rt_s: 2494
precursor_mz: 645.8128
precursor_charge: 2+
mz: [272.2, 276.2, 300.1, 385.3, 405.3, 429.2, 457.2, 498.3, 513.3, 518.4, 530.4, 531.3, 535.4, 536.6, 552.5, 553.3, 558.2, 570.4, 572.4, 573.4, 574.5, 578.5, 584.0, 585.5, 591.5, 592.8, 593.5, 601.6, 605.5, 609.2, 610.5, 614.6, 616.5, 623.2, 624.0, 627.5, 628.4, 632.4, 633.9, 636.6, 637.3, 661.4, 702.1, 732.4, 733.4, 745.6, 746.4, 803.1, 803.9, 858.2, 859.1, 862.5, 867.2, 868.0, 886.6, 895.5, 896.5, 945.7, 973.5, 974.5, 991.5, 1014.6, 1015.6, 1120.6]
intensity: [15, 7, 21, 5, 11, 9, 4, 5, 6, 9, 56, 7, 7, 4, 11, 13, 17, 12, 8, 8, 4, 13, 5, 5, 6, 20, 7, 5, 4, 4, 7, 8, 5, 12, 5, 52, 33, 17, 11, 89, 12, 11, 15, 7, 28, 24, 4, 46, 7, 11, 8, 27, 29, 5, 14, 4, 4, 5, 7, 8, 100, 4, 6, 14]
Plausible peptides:
1) (cam)-IEEETNLETR	75%
Measured neutral mass: 1289.611 Da
Ions assigned: 276.2: y2, 405.3: y3, 518.4: y4, 632.4: y5, 733.4: y6, 862.5: y7, 991.5: y8, 1120.6: y9, 300.1: b2, 429.2: b3, 558.2: b4, 886.6: b7, 1015.6: b8, 973.5: y8-18, 974.5: y8-17, 272.2: a2, 530.4: a4, 636.6: precursor-18^2

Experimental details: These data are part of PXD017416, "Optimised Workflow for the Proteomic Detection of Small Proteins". The material is from Bacillus subtilis subsp. subtilis str. 168. Digestion enzyme: trypsin. Fragmentation was carried out by CID. The fragment scans are low resolution (about ±0.5 m/z).